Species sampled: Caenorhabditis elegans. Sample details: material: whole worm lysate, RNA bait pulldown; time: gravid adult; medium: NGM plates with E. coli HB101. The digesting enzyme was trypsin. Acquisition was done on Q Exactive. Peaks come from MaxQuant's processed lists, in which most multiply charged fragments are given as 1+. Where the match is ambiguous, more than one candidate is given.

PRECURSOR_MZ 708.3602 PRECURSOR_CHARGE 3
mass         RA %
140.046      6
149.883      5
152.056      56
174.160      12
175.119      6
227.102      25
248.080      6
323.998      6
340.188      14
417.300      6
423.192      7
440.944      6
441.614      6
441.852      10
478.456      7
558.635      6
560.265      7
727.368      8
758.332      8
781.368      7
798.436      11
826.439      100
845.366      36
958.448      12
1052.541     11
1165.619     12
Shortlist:
#1 RLADVDGVPELISAGNM[+15.9949]GHR (prob. 0.90)
Calculated mass: 2122.0589 Da
Precursor mass error: -0.1 ppm
Matched intensity: 62%
Bond coverage: 7 of 19
Source protein: RNA_ligase domain-containing protein (CELE_ZK287.7, Q23459)
Taxon: Caenorhabditis elegans
Measured neutral mass: 2122.059 Da
Ions assigned: 826.439 b8; 845.366 y8; 227.102 internal-PE; 340.188 internal-PEL; 1165.619 b11; 958.448 y9; 1052.541 b10; 758.332 y7; 727.368 b7; 781.368 y8-CH4SO; 423.192 y8++; 175.119 y1